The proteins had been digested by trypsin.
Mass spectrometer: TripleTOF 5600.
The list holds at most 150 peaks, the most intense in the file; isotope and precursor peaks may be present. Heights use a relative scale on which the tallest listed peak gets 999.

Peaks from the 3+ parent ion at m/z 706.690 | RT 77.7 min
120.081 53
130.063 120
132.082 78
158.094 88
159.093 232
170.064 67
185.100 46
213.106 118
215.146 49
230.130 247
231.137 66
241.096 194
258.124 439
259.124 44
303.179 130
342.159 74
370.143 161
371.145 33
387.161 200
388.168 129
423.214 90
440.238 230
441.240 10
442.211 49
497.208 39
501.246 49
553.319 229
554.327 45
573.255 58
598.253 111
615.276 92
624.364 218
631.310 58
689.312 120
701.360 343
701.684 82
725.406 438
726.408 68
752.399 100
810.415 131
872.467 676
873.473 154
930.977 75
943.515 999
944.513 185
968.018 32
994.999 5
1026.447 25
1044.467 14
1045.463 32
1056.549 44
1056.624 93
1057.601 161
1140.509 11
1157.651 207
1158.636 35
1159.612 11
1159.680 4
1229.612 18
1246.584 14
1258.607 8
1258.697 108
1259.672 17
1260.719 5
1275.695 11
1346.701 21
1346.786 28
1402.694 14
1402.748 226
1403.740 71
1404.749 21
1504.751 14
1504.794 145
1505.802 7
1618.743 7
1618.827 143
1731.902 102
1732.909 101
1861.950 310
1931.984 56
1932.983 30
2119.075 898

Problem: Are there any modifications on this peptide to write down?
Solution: No, nothing to report.

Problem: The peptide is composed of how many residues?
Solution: A total of 19 residues.

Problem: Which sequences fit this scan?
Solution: WAELDTGSTTIAFTALHQR 99%

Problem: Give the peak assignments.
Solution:
943.515,y8
872.467,y7
258.124,b2
725.406,y6
230.130,a2
159.093,immonium W
440.238,y3
553.319,y4
1402.748,y13
624.364,y5
1157.651,y10
387.161,b3
944.513,y8 iso1
873.473,y7 iso1
1618.827,y15
303.179,y2
1258.697,y11
1731.902,y16
1732.909,y16 iso1
752.399,y14^2
615.276,b5
423.214,y3-NH3
158.094,y1-NH3
930.977,y17^2
1403.740,y13 iso1
726.408,y6 iso1
1931.984,y18
120.081,immonium F
554.327,y4 iso1
1932.983,y18 iso1
1404.749,y13 iso2
1044.467,b10-H2O
1246.584,b12
441.240,y3 iso1

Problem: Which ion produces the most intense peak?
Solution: You are looking at y8 at m/z 943.515, which corresponds to the last 8 residues (AFTALHQR), charge 1+.

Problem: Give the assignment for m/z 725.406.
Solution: m/z 725.406 = y6; the last 6 residues (TALHQR), charge 1+.

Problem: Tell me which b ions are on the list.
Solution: b2, b3, b5 and b12.

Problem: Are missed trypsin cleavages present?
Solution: None present.